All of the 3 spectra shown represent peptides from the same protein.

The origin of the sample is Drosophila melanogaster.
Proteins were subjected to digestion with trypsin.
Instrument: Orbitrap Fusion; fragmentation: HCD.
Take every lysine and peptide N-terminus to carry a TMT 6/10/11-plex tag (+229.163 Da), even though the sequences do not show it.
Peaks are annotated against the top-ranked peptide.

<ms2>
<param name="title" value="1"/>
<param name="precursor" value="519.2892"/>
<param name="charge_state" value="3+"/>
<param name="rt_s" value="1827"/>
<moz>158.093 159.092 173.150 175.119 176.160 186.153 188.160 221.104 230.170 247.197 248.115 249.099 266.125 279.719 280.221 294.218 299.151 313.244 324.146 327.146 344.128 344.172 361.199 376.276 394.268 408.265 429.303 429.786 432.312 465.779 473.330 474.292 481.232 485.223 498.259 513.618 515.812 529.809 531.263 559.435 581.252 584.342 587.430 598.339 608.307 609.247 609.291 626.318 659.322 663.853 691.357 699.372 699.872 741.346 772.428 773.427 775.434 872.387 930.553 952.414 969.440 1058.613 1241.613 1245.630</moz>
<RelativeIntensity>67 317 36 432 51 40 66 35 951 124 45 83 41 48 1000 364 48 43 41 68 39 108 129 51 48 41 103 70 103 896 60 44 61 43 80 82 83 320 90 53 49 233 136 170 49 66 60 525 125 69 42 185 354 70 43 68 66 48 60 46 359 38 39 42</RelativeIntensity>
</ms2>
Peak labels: {"230.17": "cleaved tag", "465.78": "b4++", "626.32": "y4", "175.12": "y1", "294.22": "b1++", "969.44": "y7", "529.81": "b5++", "159.09": "immonium W", "598.34": "b6++", "587.43": "b1", "361.20": "y2", "344.17": "y2-NH3", "513.62": "p-NH3+++", "498.26": "y3", "741.35": "y5", "158.09": "y1-NH3", "609.25": "internal PMDQH", "481.23": "y3-NH3", "609.29": "y4-NH3", "930.55": "b4", "559.44": "a1", "608.31": "y4-H2O", "872.39": "y6", "952.41": "y7-NH3", "485.22": "y7++", "324.15": "internal HW", "266.13": "internal QH", "408.27": "b3++", "344.13": "internal PMD", "1058.61": "b5"}
Interpretation: KPMDQHWR
P(correct): 99%

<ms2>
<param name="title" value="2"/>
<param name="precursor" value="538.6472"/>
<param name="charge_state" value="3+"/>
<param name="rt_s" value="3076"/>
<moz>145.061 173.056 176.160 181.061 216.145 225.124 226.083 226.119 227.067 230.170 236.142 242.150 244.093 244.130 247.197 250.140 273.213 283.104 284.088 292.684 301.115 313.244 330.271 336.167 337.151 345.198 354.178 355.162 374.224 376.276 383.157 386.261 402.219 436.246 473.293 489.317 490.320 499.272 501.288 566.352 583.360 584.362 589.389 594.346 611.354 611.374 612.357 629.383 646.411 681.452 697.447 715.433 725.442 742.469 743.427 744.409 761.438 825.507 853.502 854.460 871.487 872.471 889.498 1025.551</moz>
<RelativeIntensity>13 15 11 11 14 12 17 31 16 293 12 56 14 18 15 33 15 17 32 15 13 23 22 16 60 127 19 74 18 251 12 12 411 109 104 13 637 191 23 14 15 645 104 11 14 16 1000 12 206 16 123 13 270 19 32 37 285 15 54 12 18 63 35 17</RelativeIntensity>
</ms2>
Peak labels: {"612.36": "b4", "584.36": "a4", "490.32": "y2", "402.22": "b2", "230.17": "cleaved tag", "761.44": "y5", "725.44": "b5", "376.28": "y1", "646.41": "y4", "499.27": "b3", "345.20": "b1", "697.45": "a5", "436.25": "y6-H2O++", "473.29": "y2-NH3", "589.39": "y3", "872.47": "y6-NH3", "242.15": "internal LQ", "853.50": "b6", "744.41": "y5-NH3", "889.50": "y6", "743.43": "y5-H2O", "374.22": "a2", "871.49": "y6-H2O", "1025.55": "b8", "825.51": "a6", "173.06": "internal DG", "244.09": "internal QD", "145.06": "internal DG-CO", "301.12": "internal QDG", "629.38": "y4-NH3", "594.35": "b4-H2O"}
Interpretation: DGPILQDGVNK
P(correct): 99%

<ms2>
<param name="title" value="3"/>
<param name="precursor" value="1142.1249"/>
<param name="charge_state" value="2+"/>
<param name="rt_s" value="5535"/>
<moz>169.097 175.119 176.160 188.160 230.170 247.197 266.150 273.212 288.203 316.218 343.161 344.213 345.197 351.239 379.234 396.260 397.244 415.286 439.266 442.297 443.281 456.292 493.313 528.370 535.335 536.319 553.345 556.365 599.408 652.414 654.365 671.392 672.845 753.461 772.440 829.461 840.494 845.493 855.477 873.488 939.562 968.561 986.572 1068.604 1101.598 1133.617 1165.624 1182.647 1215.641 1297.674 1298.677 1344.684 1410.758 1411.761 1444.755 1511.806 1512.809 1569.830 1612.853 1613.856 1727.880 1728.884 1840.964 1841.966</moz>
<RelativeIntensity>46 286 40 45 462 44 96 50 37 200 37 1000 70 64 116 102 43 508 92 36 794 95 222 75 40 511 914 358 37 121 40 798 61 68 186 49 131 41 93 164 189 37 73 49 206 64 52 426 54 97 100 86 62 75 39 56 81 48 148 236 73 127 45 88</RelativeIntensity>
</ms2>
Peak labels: {"344.21": "b1", "553.35": "y5", "671.39": "b4", "443.28": "b2", "536.32": "y5-NH3", "415.29": "a2", "230.17": "cleaved tag", "1182.65": "y11", "556.37": "b3", "175.12": "y1", "1613.86": "y15 13C", "1101.60": "b8", "316.22": "a1", "939.56": "y9", "772.44": "b5", "873.49": "b6", "1612.85": "y15", "840.49": "y8", "1728.88": "y16 13C", "652.41": "y6", "379.23": "internal PPAI", "1298.68": "y12 13C", "1297.67": "y12", "266.15": "internal PPA", "456.29": "y4", "855.48": "b6-H2O", "439.27": "y4-NH3", "1841.97": "y17 13C", "1344.68": "b10", "1512.81": "y14 13C", "1411.76": "y13 13C", "528.37": "a3", "1727.88": "y16", "986.57": "b7", "753.46": "y7", "1133.62": "p-NH3++", "1410.76": "y13", "1511.81": "y14", "1215.64": "b9", "1165.62": "y11-NH3", "1068.60": "y10", "169.10": "internal PA", "1840.96": "y17", "845.49": "a6", "654.37": "b4-NH3", "968.56": "b7-H2O", "288.20": "y2", "343.16": "internal LDN"}
Interpretation: NVIDTTLDNEVSTVPPAIR
P(correct): 99%

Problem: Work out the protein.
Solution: Succinate dehydrogenase [ubiquinone] flavoprotein subunit, mitochondrial (SdhA, Q94523).

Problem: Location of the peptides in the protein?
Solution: DGPILQDGVNK (526-536), KPMDQHWR (614-621), NVIDTTLDNEVSTVPPAIR (641-659).

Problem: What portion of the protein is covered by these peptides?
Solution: A total of 38 of 661 residues (6%).